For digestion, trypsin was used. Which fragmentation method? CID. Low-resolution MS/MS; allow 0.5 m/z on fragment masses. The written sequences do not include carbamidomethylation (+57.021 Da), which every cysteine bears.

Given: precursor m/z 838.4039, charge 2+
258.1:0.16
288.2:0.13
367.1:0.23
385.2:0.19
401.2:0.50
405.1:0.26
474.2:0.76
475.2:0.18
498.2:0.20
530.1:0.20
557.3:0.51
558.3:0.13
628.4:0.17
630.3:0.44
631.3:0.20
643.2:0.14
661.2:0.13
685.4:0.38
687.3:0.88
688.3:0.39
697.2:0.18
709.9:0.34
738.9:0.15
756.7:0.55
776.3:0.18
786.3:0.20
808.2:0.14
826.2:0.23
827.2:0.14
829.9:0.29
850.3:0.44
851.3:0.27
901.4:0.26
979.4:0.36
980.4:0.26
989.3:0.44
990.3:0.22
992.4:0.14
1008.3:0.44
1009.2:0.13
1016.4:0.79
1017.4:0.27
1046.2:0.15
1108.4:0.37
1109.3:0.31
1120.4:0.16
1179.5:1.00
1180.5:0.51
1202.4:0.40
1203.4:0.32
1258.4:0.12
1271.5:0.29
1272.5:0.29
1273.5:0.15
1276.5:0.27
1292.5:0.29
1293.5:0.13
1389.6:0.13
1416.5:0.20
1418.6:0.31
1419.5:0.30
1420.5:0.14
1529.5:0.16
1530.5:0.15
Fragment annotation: 474.2 [y4], 630.3 [y6 +GV], 687.3 [y7 +G], 850.3 [y8 +Y], 979.4 [y9 +E], 1108.4 [y10 +E], 1271.5 [y11 +Y], 1418.6 [y12 +F], 709.9 [y12++], 258.1 [b2 +AW], 405.1 [b3 +F], 697.2 [b5 +YE], 826.2 [b6 +E], 989.3 [b7 +Y], 1046.2 [b8 +G], 1202.4 [b10 +GV], 1416.5 [b12 +DV], 1529.5 [b13 +L], 808.2 [b6-H2O], 475.2 [y4 13C], 631.3 [y6 13C], 688.3 [y7 13C], 827.2 [b6 13C], 851.3 [y8 13C], 980.4 [y9 13C], 990.3 [b7 13C], 1109.3 [y10 13C], 1203.4 [b10 13C], 1419.5 [y12 13C], 1530.5 [b13 13C]
Putative peptide: AWFYEEYGGVDVLK
Estimated probability: 0.99
PTMs: none
Chemical formula: C81H110N16O23
Theoretical neutral mass: 1674.7930 Da
Precursor mass error: +0.2 ppm
Bonds covered: 10 of 13
Neutral mass: 1674.793 Da